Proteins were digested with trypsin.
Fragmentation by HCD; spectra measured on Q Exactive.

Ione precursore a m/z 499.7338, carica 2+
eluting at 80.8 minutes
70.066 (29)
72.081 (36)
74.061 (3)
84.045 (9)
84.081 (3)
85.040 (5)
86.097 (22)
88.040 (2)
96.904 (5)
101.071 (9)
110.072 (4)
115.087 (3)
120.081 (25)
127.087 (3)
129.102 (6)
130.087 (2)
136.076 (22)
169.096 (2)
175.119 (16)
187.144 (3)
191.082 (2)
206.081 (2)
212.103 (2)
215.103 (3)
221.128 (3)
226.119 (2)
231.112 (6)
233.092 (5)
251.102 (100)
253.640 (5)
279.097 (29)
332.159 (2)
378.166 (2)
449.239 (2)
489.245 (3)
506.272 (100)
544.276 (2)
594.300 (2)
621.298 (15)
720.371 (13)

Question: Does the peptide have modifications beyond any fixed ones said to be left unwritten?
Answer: No, there is none to report.

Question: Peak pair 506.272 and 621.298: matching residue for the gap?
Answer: The gap is 115.026, which matches aspartate (D), residue mass 115.027.

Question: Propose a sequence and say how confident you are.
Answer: DYVDPAYR (prob. 90%)

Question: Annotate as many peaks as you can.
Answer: 70.066 is immonium P, 72.081 is immonium V, 88.040 is a_1, 136.076 is immonium Y, 169.096 is PA internal, 175.119 is y_1, 215.103 is VD internal, 251.102 is a_2, 253.640 is y_4(2+), 279.097 is b_2, 332.159 is PAY internal, 378.166 is b_3, 489.245 is y_4-NH3, 506.272 is y_4, 621.298 is y_5, 720.371 is y_6

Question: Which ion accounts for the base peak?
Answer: The annotation at m/z 251.102 is a_2, which stands for the first 2 residues (DY), charge 1+, minus CO.

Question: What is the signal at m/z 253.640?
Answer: Peak m/z 253.640 -> y_4(2+): the last 4 residues (PAYR), charge 2+.